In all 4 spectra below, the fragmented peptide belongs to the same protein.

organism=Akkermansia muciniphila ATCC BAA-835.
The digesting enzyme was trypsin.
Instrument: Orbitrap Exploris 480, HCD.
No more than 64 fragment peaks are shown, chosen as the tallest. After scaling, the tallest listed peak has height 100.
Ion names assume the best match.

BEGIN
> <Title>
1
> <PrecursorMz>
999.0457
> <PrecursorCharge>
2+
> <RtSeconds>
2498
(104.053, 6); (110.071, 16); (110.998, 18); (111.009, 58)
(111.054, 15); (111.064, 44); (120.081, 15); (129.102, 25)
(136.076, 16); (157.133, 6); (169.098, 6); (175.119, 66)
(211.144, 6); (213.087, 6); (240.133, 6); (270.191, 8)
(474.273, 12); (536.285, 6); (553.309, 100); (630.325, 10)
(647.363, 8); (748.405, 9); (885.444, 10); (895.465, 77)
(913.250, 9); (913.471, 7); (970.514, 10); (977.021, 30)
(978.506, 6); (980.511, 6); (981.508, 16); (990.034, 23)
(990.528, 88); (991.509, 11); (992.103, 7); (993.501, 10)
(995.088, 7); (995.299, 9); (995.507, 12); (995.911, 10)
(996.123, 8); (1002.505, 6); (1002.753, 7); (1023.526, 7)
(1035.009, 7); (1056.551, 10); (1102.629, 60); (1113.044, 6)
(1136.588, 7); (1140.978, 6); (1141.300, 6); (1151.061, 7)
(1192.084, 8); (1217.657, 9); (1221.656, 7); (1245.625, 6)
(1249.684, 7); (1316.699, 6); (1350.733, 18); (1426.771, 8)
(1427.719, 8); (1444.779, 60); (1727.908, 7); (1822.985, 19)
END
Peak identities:
mz,ion
175.119,y1
647.363,y5
748.405,y6
1102.629,y9
1217.657,y10
1316.699,y11
1444.779,y12
1727.908,y15
270.191,b2
553.309,b5
895.465,b8
1023.526,b9
1136.588,b10
1249.684,b11
1350.733,b12
1822.985,b16
630.325,y5-NH3
1426.771,y12-H2O
536.285,b5-NH3
990.034,precursor-H2O++
990.528,precursor-NH3++
169.098,internal-PA
211.144,internal-IP
120.081,immonium F
ID: RIPADQVDQLLTPIFDR
Reliability: 0.99

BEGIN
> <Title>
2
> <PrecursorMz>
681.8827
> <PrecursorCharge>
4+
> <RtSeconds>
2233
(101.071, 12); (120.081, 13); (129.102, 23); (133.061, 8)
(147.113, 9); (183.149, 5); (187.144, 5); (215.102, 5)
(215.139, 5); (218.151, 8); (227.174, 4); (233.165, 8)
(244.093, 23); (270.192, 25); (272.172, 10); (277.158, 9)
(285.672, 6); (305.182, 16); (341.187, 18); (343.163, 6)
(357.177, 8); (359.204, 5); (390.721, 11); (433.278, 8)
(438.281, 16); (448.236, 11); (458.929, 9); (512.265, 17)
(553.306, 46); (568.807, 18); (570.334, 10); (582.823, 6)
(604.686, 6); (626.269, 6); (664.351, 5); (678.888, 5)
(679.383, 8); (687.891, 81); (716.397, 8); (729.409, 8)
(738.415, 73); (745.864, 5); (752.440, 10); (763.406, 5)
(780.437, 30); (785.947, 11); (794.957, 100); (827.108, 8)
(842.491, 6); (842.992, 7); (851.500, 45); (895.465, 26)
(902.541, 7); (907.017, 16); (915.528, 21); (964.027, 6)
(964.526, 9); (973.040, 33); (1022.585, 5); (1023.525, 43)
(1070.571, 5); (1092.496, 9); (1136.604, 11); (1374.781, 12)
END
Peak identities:
mz,ion
147.113,y1
218.151,y2
305.182,y3
433.278,y4
902.541,y8
582.823,y10++
1374.781,y12
687.891,y12++
458.929,y12+++
738.415,y13++
794.957,y14++
851.500,y15++
915.528,y16++
973.040,y17++
1022.585,y18++
270.192,b2
438.281,b4
553.306,b5
277.158,b5++
341.187,b6++
780.437,b7
390.721,b7++
895.465,b8
448.236,b8++
1023.525,b9
512.265,b9++
1136.604,b10
568.807,b10++
129.102,y1-H2O
729.409,y7-NH3
678.888,y12-H2O++
679.383,y12-NH3++
785.947,y14-H2O++
842.491,y15-H2O++
842.992,y15-NH3++
907.017,y16-NH3++
964.027,y17-H2O++
964.526,y17-NH3++
763.406,b7-NH3
752.440,a7
187.144,internal-LT-CO
215.102,internal-VD
215.139,internal-LT
227.174,internal-LL
244.093,internal-DQ
343.163,internal-DQV
357.177,internal-DQL
101.071,immonium Q
120.081,immonium F
ID: RIPADQVDQLLTPIFDREAIKSAK
Reliability: 0.99

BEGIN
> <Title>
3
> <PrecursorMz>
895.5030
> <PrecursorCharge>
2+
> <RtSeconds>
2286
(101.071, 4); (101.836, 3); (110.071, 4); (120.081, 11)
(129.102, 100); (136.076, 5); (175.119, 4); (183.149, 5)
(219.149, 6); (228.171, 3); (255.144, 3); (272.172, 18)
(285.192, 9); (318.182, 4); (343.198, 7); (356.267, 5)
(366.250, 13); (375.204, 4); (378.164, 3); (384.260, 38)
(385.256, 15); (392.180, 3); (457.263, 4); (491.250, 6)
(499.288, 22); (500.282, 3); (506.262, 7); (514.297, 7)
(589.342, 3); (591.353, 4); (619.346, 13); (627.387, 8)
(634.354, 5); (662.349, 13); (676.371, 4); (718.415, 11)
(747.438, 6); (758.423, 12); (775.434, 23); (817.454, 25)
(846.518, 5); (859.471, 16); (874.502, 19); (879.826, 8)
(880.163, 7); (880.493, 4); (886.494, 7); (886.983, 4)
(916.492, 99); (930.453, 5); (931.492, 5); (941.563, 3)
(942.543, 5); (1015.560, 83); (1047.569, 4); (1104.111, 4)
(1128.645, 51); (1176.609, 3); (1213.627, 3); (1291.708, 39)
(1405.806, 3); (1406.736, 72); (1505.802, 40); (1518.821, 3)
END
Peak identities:
mz,ion
175.119,y1
272.172,y2
385.256,y3
514.297,y4
627.387,y5
758.423,y6
859.471,y7
916.492,y8
1015.560,y9
1128.645,y10
1291.708,y11
1406.736,y12
1505.802,y13
817.454,y14++
285.192,b3
384.260,b4
499.288,b5
662.349,b6
775.434,b7
874.502,b8
1518.821,b14
255.144,y2-NH3
366.250,b4-H2O
457.263,b9-H2O++
129.102,a2
356.267,a4
634.354,a6
747.438,a7
886.494,precursor-H2O++
886.983,precursor-NH3++
228.171,internal-VK
343.198,internal-KVD
378.164,internal-VDY
392.180,internal-DYL
491.250,internal-VDYL
506.262,internal-KVDY
136.076,immonium Y
ID: GVKVDYLVGTMIEIPR
Reliability: 0.99

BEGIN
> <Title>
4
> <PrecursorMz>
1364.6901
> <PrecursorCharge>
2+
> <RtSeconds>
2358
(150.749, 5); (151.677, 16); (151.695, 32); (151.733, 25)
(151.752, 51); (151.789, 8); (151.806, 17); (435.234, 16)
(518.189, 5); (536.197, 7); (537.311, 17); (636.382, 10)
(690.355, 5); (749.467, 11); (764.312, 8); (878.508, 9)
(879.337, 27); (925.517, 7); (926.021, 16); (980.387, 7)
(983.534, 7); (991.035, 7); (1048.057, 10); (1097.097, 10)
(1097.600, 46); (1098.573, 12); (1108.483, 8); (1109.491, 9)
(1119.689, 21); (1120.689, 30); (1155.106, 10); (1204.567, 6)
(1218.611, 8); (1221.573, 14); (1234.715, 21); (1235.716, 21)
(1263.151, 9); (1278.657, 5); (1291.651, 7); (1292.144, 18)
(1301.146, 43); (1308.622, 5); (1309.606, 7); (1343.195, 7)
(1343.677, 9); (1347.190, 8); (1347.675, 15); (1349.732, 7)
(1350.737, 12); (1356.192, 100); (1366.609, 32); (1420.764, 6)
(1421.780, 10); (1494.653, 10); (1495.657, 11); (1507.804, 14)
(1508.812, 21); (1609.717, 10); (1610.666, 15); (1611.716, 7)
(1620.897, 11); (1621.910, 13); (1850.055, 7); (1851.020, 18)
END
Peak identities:
mz,ion
537.311,y4
636.382,y5
749.467,y6
878.508,y7
1119.689,y9
1234.715,y10
1349.732,y11
1420.764,y12
1507.804,y13
1620.897,y14
1850.055,y16
925.517,y16++
1097.097,y19++
536.197,b5
764.312,b7
879.337,b8
980.387,b9
1108.483,b10
1221.573,b11
1494.653,b14
1609.717,b15
1291.651,b23++
518.189,b5-H2O
1356.192,precursor-NH3++
1109.491,b10 isotope
1235.716,y10 isotope
1292.144,b23++ isotope
1495.657,b14 isotope
1508.812,y13 isotope
1621.910,y14 isotope
ID: FGSEDVEDTKLSADDLKELVSRFK
Reliability: 0.99

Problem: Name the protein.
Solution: Pyruvate, phosphate dikinase (Amuc_1974, B2UNS1).

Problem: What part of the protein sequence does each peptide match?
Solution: FGSEDVEDTKLSADDLKELVSRFK (186-209), RIPADQVDQLLTPIFDR (391-407), RIPADQVDQLLTPIFDREAIKSAK (391-414), GVKVDYLVGTMIEIPR (773-788).

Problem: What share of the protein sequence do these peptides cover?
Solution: 64 of 914 residues covered (7%).